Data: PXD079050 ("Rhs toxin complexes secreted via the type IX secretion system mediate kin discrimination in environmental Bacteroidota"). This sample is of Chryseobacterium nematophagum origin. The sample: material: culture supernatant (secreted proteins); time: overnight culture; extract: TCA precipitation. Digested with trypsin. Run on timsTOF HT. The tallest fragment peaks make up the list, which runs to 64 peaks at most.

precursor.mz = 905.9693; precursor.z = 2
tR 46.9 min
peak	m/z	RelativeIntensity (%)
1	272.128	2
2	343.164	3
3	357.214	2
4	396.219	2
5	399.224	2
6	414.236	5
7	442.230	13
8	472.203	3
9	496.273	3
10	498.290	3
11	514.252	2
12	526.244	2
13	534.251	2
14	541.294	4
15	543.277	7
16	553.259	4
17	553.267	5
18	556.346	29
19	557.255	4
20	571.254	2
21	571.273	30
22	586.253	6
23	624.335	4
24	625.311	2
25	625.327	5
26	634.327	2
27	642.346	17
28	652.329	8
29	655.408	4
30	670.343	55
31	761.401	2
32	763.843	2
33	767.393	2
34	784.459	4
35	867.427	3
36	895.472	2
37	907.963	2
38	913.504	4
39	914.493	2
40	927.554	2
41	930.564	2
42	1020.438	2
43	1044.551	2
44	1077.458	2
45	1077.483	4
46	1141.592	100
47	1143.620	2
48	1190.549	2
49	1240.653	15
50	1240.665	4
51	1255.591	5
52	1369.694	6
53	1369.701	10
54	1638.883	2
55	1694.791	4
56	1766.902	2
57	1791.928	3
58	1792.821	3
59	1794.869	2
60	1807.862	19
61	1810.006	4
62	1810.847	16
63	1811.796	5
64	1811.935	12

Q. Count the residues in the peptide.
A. 17 residues long.

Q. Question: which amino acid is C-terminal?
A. Lysine, i.e. K.

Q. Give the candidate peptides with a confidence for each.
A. GDLGVEVPMEEVPAIQK (secure, 99%)

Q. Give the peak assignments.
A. 343.164 = b4, 399.224 = int LGVE, 414.236 = a5, 442.230 = b5, 543.277 = a6, 553.259 = b6-H2O, 556.346 = y5, 571.273 = b6, 586.253 = int PMEEV, 642.346 = a7, 652.329 = b7-H2O, 655.408 = y6, 670.343 = b7, 767.393 = b8, 784.459 = y7, 913.504 = y8, 1044.551 = y9, 1141.592 = y10, 1240.665 = y11, 1255.591 = b12, 1369.701 = y12, 1638.883 = y15